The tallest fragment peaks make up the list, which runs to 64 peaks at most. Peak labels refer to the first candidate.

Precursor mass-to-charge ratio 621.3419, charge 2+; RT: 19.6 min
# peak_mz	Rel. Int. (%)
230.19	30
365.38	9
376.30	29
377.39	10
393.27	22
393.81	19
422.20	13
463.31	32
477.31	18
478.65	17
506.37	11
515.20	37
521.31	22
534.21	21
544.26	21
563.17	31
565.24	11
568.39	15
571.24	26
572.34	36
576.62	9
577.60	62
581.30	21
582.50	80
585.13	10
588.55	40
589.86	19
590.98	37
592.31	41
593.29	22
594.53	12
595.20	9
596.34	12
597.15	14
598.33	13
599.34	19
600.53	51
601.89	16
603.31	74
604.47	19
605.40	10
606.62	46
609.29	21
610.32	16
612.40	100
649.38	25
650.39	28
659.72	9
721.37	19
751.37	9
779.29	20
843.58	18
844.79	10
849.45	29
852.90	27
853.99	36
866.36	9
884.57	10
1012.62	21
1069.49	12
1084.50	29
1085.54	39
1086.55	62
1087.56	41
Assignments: y1 +K[TMT6plex] (376.30); b6 (866.36); a3 (463.31); y4 or b5-18 (751.37); parent-18(2+) (612.40); y1 13C (377.39)
Call: [TMT6plex]-GM[Oxidation]GFMPK[TMT6plex]
Match confidence: 60%
Competing matches: something else, 40%
Observed mass: 1240.669 Da

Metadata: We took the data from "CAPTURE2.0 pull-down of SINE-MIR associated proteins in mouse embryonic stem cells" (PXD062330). Material from Mus musculus was analysed. Recorded for this sample: strain: embryonic stem cells; material: cells; extract: CAPTURE2.0 biotin pull-down (biotinylated dCas9 with MIR-targeting sgRNAs). Proteins were digested with trypsin. Spectra from Orbitrap Eclipse, fragmentation method CID. Fragment masses are of low resolution, good to about 0.5 m/z.